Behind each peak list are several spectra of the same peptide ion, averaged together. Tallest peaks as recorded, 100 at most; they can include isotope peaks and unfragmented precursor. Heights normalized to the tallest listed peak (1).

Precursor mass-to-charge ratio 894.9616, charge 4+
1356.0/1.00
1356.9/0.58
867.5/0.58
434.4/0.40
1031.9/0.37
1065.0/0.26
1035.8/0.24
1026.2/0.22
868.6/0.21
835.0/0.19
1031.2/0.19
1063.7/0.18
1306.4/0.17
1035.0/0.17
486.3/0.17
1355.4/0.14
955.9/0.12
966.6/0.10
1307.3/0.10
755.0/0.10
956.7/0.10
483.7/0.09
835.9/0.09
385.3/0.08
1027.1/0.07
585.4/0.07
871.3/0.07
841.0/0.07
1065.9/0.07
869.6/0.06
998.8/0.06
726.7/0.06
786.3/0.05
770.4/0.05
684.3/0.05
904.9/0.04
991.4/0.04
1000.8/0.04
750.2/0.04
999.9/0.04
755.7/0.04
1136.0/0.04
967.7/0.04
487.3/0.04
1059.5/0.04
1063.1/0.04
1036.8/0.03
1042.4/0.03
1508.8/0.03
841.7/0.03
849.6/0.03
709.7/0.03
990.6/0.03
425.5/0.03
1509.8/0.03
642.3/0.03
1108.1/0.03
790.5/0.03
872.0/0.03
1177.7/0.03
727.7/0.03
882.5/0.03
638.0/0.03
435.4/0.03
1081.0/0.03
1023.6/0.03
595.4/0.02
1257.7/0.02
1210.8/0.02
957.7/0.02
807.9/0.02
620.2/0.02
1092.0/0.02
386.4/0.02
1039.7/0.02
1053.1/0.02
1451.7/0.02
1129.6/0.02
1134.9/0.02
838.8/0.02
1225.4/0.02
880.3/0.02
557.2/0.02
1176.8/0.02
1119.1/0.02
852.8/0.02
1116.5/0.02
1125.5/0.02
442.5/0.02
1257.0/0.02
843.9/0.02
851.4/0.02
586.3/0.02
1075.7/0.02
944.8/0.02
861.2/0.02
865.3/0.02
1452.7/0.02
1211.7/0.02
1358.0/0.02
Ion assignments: 385.3 = y3 +PLR; 486.3 = y4 +T; 585.4 = y5 +V; 770.4 = y7 +GQ; 867.5 = y8 +P; 434.4 = y8(2+); 966.6 = y9 +V; 1451.7 = y13; 1508.8 = y14 +G; 755.0 = y14(2+); 835.0 = b14(2+); 955.9 = b16(2+) +LE; 1035.0 = b18(2+) +SA; 1063.7 = b19(2+) +G; 1176.8 = b21(2+) +PE; 1306.4 = b23(2+) +C(cam)V; 1356.0 = b24(2+) +V; 1031.2 = y20-H2O(2+); 1026.2 = b18-H2O(2+); 386.4 = y3 isotope; 487.3 = y4 isotope; 586.3 = y5 isotope; 868.6 = y8 isotope; 967.7 = y9 isotope; 1452.7 = y13 isotope; 1509.8 = y14 isotope
Likeliest peptide: (itraq8)-HPNPVGGGFAMEAVLESAGPEC(cam)VVPGQVTPLR (secure)
Modifications: an iTRAQ 8-plex tag on the N-terminus and carbamidomethylation on C22 | Elemental formula: C150[13C]7H250N43[15N]O47S2

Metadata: Sample species: Arabidopsis thaliana. Fragmented by CID. Low-resolution MS/MS; allow 0.5 m/z on fragment masses.